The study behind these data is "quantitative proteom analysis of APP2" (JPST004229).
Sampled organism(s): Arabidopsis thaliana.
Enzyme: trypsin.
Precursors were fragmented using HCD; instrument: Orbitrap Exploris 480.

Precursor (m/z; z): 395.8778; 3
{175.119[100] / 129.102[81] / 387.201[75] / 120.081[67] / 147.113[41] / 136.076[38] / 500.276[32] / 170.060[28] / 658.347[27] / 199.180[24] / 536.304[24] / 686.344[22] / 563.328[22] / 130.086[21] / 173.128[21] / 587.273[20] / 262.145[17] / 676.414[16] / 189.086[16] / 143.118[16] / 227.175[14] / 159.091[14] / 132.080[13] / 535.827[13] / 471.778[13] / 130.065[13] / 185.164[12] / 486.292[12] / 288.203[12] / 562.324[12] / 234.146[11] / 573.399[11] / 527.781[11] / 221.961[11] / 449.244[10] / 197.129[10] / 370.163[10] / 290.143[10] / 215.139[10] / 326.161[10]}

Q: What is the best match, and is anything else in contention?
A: WRPM(ox)VLPDR (0.99)

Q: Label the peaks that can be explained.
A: 159.09 [Imm-W]; 175.12 [y1]; 290.14 [y2]; 326.16 [b2-NH3]; 387.20 [y3]; 500.28 [y4]; 587.27 [b4]; 658.35 [a5]; 686.34 [b5]

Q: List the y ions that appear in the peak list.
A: y1, y2, y3 and y4.

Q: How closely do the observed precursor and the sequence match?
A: Error -0.7 ppm vs. calculated m/z 395.8781.

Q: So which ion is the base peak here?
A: m/z 175.119 is labelled y1, which refers to the last residue (R), charge 1+.

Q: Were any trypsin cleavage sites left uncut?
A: It has none.